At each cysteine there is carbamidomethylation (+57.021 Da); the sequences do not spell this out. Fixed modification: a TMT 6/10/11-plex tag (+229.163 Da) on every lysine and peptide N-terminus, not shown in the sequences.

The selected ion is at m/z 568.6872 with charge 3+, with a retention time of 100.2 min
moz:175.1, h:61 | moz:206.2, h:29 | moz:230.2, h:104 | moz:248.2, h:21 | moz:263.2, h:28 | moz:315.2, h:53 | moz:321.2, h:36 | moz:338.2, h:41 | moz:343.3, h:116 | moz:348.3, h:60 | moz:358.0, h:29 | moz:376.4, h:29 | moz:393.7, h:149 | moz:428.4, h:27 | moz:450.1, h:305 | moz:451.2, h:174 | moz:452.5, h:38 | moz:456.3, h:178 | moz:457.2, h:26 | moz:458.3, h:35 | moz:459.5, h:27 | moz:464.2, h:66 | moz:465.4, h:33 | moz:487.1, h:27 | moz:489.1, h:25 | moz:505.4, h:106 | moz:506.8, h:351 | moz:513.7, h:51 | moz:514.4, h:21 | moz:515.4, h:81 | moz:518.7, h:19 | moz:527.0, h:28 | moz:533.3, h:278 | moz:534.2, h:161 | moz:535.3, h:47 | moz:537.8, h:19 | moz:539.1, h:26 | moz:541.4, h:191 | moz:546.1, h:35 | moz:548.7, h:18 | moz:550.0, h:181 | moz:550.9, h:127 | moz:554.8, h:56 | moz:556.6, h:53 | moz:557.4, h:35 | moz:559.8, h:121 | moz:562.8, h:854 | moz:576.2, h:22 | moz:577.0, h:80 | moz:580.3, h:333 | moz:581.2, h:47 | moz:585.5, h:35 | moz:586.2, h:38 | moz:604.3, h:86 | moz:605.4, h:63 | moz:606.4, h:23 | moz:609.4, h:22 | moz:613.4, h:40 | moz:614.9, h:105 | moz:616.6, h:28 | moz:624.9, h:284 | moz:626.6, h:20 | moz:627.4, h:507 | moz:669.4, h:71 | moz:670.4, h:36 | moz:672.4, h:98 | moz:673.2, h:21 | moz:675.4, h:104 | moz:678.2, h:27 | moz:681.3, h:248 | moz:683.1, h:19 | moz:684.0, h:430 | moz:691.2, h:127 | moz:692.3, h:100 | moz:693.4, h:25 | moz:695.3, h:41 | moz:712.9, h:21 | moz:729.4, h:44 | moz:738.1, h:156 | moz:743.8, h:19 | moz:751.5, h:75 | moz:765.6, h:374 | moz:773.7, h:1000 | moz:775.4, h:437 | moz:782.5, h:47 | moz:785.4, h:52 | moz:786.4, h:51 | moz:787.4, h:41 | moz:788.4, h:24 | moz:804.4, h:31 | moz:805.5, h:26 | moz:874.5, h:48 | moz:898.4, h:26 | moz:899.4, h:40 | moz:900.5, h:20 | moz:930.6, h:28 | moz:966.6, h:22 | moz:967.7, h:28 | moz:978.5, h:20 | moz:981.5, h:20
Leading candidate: LLPVKDELYR
Confidence: very strong
Mods: only the fixed ones; Molecular formula: C74[13C]8H136N16[15N]2O20; Precursor error: +0.6 ppm; Intensity explained: 29%; Backbone bonds with an ion: 7 of 9; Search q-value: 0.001; Organism: Paratrimastix pyriformis; Order not shown by the fragments: P3-K5
Matched peaks:
175.1	y(1)+
315.2	a(1)+
338.2	y(2)+
343.3	b(1)+
428.4	a(2)+
456.3	b(2)+
457.2	b(2)+ 13C
505.4	b(5)++
580.3	y(4)+
581.2	y(4)+ 13C
624.9	y(8)++
627.4	b(7)++
672.4	y(9)-H2O++
681.3	y(9)++
684.0	b(8)++
695.3	y(5)+
765.6	b(9)++

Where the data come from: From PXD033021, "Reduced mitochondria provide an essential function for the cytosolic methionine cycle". Origin (species): Paratrimastix pyriformis. Sample conditions: material: cells; tmt channels: differential centrifugation subcellular fractions (LOPIT). Protease: trypsin. Precursors were fragmented using CID; instrument: Orbitrap Fusion. MS2 resolution: low (0.5 m/z tolerance).